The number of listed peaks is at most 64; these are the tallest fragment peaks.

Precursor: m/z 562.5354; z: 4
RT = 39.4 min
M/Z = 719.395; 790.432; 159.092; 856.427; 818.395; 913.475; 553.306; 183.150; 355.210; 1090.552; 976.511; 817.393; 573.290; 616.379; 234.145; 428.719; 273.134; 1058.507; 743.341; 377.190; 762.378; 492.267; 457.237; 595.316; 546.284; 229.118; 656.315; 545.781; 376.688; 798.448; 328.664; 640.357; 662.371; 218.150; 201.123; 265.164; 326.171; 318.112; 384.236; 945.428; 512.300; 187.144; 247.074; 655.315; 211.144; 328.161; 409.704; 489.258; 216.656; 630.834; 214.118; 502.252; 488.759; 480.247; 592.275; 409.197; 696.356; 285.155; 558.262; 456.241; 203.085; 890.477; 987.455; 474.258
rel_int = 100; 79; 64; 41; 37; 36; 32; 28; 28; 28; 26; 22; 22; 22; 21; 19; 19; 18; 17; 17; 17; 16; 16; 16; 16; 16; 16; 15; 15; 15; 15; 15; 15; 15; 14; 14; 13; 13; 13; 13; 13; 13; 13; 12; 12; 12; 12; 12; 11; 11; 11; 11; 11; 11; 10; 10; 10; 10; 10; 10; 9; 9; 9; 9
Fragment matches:
218.150: y2
355.210: y3
492.267: y4
662.371: y6
719.395: y7
790.432: y8
976.511: y9
488.759: y9++
326.171: y9+++
1090.552: y10
545.781: y10++
595.316: y11++
630.834: y12++
696.356: y13++
384.236: b3
512.300: b4
640.357: b5
856.427: b7
428.719: b7++
987.455: b8
1058.507: b9
201.123: y2-NH3
474.258: y4-H2O
480.247: y9-NH3++
203.085: int MA
214.118: int VN
247.074: int DM
285.155: int AVN
318.112: int DMA
159.092: immonium W
489.258: y9++ isotope
546.284: y10++ isotope
Leading candidate: LNRQQTDMAVNWAGGLHHAK (prob. 99%)
Chemical formula: C96H151N33O28S
Cleavages seen: 14 of 19
Source protein: Histone deacetylase 2 (Hdac2, P70288)

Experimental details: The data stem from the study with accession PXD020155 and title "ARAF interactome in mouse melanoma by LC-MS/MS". This one is from Mus musculus. Conditions of this sample: strain: NRAS-mutated mouse melanoma cells; material: cultured melanoma cells; medium: HAM F-12 with 10% fetal bovine serum; extract: anti-ARAF immunoprecipitation, on-bead tryptic digest. Peptides were generated by digestion with trypsin. Setup: Q Exactive HF-X, HCD.